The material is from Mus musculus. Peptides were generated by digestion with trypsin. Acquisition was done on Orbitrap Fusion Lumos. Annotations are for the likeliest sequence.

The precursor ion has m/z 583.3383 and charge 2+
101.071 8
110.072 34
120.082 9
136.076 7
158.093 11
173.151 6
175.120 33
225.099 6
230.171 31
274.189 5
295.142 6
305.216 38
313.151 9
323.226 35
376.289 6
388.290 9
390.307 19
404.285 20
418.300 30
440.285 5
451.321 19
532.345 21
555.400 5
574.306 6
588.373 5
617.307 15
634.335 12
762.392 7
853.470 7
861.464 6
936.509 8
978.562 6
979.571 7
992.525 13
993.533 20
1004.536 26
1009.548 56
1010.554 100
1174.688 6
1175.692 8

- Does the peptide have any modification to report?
  Yes, as follows: a TMTpro tag on the N-terminus.

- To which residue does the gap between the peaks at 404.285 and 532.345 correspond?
  Difference 128.060, in line with glutamine (Q) (residue mass 128.059).

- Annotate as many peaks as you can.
  y(1) at 175.120, y(5) at 634.335, y(6) at 762.392, b(1) at 404.285, b(2) at 532.345, y(1)-NH3 at 158.093, y(5)-NH3 at 617.307, a(1) at 376.289, immonium Q at 101.071, immonium F at 120.082, tag ion at 305.216

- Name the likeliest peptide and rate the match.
  - (tmtpro)-VQPSQFR [0.85]

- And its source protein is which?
  FERRY endosomal RAB5 effector complex subunit 3 (Ferry3, Q91YN0), residues 248 to 254.

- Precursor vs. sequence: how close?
  Theoretical m/z 583.3361; mass error +3.8 ppm.